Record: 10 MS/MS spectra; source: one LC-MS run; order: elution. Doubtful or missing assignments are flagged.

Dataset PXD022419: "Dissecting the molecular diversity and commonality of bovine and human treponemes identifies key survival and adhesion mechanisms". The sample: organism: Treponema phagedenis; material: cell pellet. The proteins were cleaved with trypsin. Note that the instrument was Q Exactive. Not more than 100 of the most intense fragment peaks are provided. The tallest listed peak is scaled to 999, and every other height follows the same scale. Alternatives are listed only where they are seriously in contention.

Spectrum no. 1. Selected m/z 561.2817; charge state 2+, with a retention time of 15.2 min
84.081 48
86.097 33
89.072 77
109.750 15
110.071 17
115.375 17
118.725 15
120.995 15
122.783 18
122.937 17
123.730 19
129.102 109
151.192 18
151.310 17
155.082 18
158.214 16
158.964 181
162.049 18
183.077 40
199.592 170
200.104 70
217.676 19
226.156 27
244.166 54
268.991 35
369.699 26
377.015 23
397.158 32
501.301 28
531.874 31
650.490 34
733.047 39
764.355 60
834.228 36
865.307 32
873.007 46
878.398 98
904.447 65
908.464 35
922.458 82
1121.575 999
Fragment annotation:
ion	m/z
y2	244.17
y8	922.46
b2	200.10
b7	764.36
b8	878.40
y1-H2O	129.10
y2-H2O	226.16
y8-H2O	904.45
b2-NH3	183.08
immonium K-NH3	84.08
immonium L/I	86.10
Match: AQEDGIKNPK with a sodium ion in place of a proton (+21.982 Da) (unlocalised)
Confidence in the match: 0.40

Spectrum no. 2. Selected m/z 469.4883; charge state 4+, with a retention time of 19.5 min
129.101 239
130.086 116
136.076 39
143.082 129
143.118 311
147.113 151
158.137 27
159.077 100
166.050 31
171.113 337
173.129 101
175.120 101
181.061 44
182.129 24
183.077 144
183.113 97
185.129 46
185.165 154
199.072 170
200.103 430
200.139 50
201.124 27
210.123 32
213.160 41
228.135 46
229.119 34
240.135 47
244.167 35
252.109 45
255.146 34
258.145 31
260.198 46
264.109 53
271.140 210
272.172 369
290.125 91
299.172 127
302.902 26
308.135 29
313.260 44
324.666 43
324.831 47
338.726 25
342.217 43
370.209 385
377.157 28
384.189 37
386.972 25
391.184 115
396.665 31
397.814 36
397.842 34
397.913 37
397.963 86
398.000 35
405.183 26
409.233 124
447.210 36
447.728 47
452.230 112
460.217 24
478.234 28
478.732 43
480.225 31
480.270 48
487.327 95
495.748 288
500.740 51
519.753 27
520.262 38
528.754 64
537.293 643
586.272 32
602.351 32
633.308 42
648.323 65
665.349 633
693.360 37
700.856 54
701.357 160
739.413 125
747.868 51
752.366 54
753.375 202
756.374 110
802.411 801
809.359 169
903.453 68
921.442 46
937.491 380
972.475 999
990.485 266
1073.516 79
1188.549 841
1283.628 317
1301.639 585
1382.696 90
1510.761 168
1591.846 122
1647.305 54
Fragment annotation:
ion	m/z
y1	175.12
y2	272.17
y3	409.23
y4	480.27
y5	537.29
y6	665.35
y7	802.41
y8	903.45
y8 2+	452.23
y9	990.49
y9 2+	495.75
y13 2+	753.38
b2	171.11
b4	370.21
b9	972.48
b10	1073.52
y2-NH3	255.15
y5-NH3	520.26
y6-NH3	648.32
y6-NH3 2+	324.67
a2	143.12
a4	342.22
int(AA)	143.08
int(VI-CO)	185.17
int(AQ)	200.10
int(QV-CO)	200.14
int(ID-CO)	201.12
int(VI)	213.16
int(QV)	228.14
int(ID)	229.12
int(AAQ)	271.14
int(AQV)	299.17
Match: VAAQVIDM[Carbamidomethyl]STHQGAHPR
Confidence in the match: 0.60
Not ruled out: VAAQVID[Carbamidomethyl]MSTHQGAHPR - 0.15

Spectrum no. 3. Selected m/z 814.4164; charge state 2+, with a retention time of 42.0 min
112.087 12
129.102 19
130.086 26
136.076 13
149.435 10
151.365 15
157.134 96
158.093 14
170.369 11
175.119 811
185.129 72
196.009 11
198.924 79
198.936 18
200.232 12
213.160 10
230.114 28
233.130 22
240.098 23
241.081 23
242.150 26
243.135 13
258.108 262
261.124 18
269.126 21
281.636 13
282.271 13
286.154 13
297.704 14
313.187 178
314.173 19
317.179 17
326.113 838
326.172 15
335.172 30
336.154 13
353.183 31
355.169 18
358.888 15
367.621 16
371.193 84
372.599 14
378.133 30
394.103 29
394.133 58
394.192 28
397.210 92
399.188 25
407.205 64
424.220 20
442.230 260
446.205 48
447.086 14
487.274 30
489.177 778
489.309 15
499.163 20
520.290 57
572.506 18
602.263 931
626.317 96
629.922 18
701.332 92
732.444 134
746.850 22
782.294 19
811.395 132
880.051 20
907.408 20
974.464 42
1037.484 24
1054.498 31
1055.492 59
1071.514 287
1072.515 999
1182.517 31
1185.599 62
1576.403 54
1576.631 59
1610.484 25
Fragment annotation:
ion	m/z
y3	397.21
y5	626.32
y7	811.40
y8	974.46
y9	1071.51
b2	185.13
b3	313.19
b4	442.23
y1-H2O	129.10
y1-NH3	130.09
y9-NH3	1054.50
b4-H2O	424.22
a2	157.13
immonium Y	136.08
y9 isotope	1072.52
Match: ALQEIPYGQTQSYK selected as M+2
Confidence in the match: 0.99
From protein: Methylated-DNA--protein-cysteine methyltransferase (ogt, A0A0B7GYU2)

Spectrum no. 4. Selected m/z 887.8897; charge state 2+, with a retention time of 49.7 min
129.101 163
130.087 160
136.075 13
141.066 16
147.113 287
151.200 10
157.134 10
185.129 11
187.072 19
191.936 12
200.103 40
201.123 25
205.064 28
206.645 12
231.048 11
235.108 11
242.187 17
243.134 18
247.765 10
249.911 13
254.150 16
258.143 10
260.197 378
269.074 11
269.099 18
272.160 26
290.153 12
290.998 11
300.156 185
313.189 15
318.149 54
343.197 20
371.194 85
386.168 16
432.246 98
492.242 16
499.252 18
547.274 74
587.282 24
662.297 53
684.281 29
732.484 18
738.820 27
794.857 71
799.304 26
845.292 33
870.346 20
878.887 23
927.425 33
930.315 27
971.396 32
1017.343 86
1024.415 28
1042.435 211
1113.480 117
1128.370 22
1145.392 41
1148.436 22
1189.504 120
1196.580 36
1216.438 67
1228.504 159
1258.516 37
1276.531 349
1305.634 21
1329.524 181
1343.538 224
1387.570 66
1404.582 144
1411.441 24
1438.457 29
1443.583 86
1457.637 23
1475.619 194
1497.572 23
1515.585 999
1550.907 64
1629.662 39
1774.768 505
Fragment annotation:
ion	m/z
y1	147.11
y2	260.20
y4	432.25
y5	547.27
y6	662.30
y7	799.30
y8	870.35
y9	971.40
y10	1042.44
y11	1189.50
y12	1276.53
y13	1404.58
y14	1475.62
y15 2+	794.86
b2	187.07
b3	300.16
b4	371.19
b5	499.25
b11	1113.48
b12	1228.50
b13	1343.54
b15	1515.59
y1-H2O	129.10
y1-NH3	130.09
y2-H2O	242.19
y10-H2O	1024.42
y12-H2O	1258.52
y13-NH3	1387.57
y14-H2O	1457.64
b15-H2O	1497.57
a3	272.16
a4	343.20
precursor-H2O 2+	878.89
precursor	1774.77
int(IA-CO)	157.13
int(IA)	185.13
int(AQ)	200.10
int(SF)	235.11
int(IAQ)	313.19
Match: ADIAQSFATADDDGDIK, carrying a sodium ion in place of a proton (+21.982 Da) at an undetermined site
Confidence in the match: 0.90
From protein: Cytoplasmic filament protein A (cfpA, Q9RR47)

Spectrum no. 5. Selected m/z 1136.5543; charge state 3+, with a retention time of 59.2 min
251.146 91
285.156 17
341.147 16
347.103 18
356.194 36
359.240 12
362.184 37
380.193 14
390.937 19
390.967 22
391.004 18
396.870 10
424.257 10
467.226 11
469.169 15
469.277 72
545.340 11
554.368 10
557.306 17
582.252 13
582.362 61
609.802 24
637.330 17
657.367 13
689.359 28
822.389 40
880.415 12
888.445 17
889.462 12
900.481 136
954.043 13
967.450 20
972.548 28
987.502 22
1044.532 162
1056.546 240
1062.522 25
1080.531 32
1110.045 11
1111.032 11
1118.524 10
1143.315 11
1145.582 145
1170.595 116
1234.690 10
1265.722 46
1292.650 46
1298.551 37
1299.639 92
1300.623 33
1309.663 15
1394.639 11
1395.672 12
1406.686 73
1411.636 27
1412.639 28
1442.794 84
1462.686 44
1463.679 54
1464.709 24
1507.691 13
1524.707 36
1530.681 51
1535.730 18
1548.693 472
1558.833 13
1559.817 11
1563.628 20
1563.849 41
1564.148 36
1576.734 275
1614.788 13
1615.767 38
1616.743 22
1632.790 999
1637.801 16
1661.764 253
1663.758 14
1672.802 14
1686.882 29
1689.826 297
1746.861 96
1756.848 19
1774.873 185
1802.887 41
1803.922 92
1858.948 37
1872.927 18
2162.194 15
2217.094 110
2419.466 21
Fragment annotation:
ion	m/z
y5	545.34
y8	900.48
y9	987.50
y10	1044.53
y11	1145.58
y12	1292.65
y13	1406.69
y14	1535.73
y15	1632.79
y17	1858.95
b2	251.15
b3	380.19
b4	467.23
b6	637.33
b9	880.42
b10	967.45
b11	1080.53
b15	1548.69
b16	1661.76
b17	1774.87
b31 2+	1616.74
y15-H2O	1614.79
y15-NH3	1615.77
b3-H2O	362.18
b11-H2O	1062.52
b13-H2O	1300.62
b15-H2O	1530.68
b16-H2O 2+	822.39
b17-H2O	1756.85
a17	1746.86
int(GIGG)	285.16
int(PEN)	341.15
int(HTDD)	469.17
Match: HIESGIGGESIHTDDLIPENFTGSPEEISAVR selected as M+1
Confidence in the match: 0.99
From protein: RND family transporter (FUT82_07075, A0A0B7GWM8)

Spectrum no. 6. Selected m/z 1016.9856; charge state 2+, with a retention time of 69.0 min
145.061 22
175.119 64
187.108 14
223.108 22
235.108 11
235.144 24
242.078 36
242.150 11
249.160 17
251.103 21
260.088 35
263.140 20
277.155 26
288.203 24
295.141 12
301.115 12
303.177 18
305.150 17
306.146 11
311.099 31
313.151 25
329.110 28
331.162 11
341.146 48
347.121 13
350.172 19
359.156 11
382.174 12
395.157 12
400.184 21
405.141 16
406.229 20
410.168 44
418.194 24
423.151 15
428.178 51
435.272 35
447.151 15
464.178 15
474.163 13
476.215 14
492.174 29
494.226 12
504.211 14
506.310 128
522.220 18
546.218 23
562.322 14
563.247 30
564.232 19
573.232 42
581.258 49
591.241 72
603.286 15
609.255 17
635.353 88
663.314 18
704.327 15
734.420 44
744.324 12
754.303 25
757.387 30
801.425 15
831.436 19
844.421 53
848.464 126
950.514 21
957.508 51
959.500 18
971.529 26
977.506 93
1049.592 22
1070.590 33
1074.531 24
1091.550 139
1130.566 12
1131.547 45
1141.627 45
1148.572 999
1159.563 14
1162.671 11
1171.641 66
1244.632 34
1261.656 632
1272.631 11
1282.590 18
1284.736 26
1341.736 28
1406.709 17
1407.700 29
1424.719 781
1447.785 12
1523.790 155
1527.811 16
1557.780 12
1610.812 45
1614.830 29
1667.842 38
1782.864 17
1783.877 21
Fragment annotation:
ion	m/z
y1	175.12
y2	288.20
y3	435.27
y4	506.31
y5	635.35
y6	734.42
y7	848.46
y8	977.51
y9	1091.55
y10	1148.57
y11	1261.66
y12	1424.72
y13	1523.79
y14	1610.81
y15	1667.84
y16	1782.86
b2	251.10
b4	423.15
b6	609.26
y7-NH3	831.44
y8-H2O	959.50
y9-NH3	1074.53
y10-H2O	1130.57
y10-NH3	1131.55
y11-NH3	1244.63
y12-H2O	1406.71
y12-NH3	1407.70
b4-H2O	405.14
b5-H2O	492.17
b6-H2O	591.24
b7-H2O	754.30
a2	223.11
a4	395.16
a6	581.26
int(GS)	145.06
int(SV)	187.11
int(VY-CO)	235.14
int(SN[Deamidated]G-H2O)	242.08
int(YL-CO)	249.16
int(SN[Deamidated]G)	260.09
int(VY)	263.14
int(YL)	277.16
int(GNE)	301.12
int(SN[Deamidated]GS)	347.12
int(SVY)	350.17
int(N[Deamidated]GSV)	359.16
y16 isotope	1783.88
Match: YSN[Deamidated]GSVYLGNENVEAFLR
Confidence in the match: 0.99
Precursor mass error: +1.4 ppm | From protein: Cytidylate kinase (rpsA, A0A0B7GP67)

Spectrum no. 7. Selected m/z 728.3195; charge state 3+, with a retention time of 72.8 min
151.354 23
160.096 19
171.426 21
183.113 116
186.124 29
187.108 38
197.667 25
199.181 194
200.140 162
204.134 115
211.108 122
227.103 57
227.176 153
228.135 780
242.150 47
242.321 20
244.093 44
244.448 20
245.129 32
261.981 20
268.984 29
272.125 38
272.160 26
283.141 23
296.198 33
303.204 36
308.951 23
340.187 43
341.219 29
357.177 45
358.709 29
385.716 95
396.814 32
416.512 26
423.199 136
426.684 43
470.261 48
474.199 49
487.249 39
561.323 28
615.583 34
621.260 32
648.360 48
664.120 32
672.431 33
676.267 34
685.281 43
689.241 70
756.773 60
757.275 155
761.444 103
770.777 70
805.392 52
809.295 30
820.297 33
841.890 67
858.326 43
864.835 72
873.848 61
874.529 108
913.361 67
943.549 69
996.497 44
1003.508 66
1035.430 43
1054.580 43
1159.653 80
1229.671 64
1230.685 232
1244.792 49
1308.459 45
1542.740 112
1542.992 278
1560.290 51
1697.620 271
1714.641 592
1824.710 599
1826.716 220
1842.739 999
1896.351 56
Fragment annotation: none
Match: no peptide assigned

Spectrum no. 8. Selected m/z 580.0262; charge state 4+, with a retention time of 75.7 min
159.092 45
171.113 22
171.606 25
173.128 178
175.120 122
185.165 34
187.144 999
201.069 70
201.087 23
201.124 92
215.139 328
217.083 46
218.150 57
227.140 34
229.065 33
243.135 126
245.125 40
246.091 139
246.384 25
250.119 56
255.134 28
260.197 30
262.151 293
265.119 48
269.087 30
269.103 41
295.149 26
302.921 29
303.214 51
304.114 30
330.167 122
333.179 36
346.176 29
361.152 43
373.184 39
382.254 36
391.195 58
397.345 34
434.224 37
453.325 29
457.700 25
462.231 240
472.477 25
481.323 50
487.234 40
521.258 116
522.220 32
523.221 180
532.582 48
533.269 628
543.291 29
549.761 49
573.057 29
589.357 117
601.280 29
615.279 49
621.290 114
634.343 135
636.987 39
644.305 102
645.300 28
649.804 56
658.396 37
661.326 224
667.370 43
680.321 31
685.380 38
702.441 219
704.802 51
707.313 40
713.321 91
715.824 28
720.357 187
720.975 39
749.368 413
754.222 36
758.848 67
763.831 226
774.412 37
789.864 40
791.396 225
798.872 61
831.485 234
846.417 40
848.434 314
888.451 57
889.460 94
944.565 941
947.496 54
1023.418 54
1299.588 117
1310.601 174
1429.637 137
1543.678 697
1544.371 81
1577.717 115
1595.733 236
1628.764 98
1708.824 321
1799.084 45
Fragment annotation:
ion	m/z
y1	175.12
y2	262.15
y3	391.20
y4	462.23
y5	533.27
y6	661.33
y7	774.41
y8	888.45
y13 2+	713.32
y15	1595.73
y16	1708.82
b2	246.09
b13	1429.64
b14	1543.68
y2-NH3	245.13
y3-H2O	373.18
y6-NH3	644.31
y13-NH3 2+	704.80
y15-H2O	1577.72
y15-NH3 2+	789.86
b2-NH3	229.07
Match: MNYTVIGLDIAAENLQAAESR with a calcium ion in place of two protons (+37.947 Da) (unlocalised)
Confidence in the match: 0.90
From protein: Flagellin (flaB, A0A0B7GSK7)

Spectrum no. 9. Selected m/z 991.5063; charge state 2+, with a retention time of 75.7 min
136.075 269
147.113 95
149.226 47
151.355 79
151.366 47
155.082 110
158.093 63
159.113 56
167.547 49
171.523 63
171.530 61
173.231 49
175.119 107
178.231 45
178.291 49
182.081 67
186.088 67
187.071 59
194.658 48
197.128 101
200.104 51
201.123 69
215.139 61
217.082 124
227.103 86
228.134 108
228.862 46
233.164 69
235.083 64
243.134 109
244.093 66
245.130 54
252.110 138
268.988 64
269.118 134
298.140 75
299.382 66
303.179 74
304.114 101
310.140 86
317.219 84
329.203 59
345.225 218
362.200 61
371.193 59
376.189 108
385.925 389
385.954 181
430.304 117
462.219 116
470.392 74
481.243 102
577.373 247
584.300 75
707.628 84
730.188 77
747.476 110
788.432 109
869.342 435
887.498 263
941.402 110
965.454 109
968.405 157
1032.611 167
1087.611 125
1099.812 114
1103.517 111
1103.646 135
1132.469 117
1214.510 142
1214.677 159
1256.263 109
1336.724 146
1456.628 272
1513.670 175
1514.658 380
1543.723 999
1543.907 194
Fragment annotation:
ion	m/z
y1	147.11
y3	317.22
y4	430.30
y5	577.37
y7	747.48
y10	1032.61
y11	1103.65
b2	217.08
b3	304.11
y12-NH3	1214.68
Match: SESMDTVQAGDIAVFIGLK selected as M+1
Confidence in the match: 0.90
From protein: Elongation factor G (fusA, A0A0B7GWM9)

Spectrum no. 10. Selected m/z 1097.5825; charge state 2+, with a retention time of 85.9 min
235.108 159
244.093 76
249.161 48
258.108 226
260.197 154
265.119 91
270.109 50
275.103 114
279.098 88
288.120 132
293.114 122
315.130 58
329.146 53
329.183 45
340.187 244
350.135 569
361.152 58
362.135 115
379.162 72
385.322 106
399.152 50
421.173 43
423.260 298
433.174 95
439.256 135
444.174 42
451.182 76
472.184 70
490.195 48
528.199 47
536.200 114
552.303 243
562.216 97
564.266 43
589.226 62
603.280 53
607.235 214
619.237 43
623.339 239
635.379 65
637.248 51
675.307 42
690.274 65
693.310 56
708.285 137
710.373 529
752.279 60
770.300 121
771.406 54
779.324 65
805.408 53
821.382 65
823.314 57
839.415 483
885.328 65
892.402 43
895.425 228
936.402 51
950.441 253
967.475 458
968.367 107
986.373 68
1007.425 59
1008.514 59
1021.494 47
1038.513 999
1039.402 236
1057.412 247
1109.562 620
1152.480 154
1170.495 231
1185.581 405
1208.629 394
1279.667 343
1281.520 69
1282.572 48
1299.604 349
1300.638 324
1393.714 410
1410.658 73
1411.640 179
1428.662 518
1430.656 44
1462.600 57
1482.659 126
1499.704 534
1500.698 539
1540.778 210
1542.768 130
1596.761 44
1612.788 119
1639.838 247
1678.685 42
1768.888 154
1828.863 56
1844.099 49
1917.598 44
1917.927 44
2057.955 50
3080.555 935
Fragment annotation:
ion	m/z
y8	895.43
y9	1008.51
y10	1109.56
y11	1208.63
y12	1279.67
y13	1393.71
y14	1540.78
y15	1639.84
y16	1768.89
b6-H2O	635.38
Match: LTPIEVFNAVTINAAYSVDR selected as M+1
Confidence in the match: 0.90
From protein: Imidazolonepropionase (hutI, A0A0B7H2H9)